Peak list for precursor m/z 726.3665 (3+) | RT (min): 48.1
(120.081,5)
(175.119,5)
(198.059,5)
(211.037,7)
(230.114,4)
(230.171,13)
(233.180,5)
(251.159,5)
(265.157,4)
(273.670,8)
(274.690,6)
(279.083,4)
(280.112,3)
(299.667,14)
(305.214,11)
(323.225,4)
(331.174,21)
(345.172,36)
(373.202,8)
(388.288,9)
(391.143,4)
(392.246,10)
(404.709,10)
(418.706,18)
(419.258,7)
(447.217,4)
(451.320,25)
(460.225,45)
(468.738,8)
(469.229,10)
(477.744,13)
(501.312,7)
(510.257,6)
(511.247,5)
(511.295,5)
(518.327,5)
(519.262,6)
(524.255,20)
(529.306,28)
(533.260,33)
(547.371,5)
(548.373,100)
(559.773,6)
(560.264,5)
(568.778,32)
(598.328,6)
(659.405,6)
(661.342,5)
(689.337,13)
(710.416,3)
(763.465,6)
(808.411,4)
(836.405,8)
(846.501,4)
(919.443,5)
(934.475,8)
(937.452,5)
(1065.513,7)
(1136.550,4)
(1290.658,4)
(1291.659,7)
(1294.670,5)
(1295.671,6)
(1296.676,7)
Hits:
1. [TMTpro]-SHC[Carbamidomethyl]FTQAMM[Oxidation]SQPK[TMTpro]	0.50
2. [TMTpro]-SHC[Carbamidomethyl]FTQAM[Oxidation]MSQPK[TMTpro]	0.45
The peaks do not settle the modification site.
Taxon: Rattus norvegicus | Measured neutral mass: 2176.078 Da
Ion assignments, assuming the first: 451.320 = y1+ +K[TMTpro]; 548.373 = y2+ +P; 274.690 = y2++; 763.465 = y4+ +SQ; 392.246 = b1+ +[TMTpro]-S; 529.306 = b2+ +H; 265.157 = b2++; 689.337 = b3+ +C[Carbamidomethyl]; 345.172 = b3++; 836.405 = b4+ +F; 418.706 = b4++; 937.452 = b5+ +T; 469.229 = b5++; 1065.513 = b6+ +Q; 533.260 = b6++; 1136.550 = b7+ +A; 568.778 = b7++; 659.405 = y3-NH3+; 846.501 = y5-CH4SO+; 511.295 = b2-H2O+; 919.443 = b5-H2O+; 460.225 = b5-H2O++; 524.255 = b6-H2O++; 559.773 = b7-H2O++; 560.264 = b7-NH3++; 501.312 = a2+; 661.342 = a3+; 808.411 = a4+; 230.114 = internal TQ; 279.083 = internal MM[Oxidation]; 120.081 = Imm-F; 305.214 = tag ion

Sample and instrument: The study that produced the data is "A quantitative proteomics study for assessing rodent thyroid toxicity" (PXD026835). Sample source (organism): Rattus norvegicus. The protease here was trypsin. MS2 spectra: HCD, acquired on Q Exactive HF.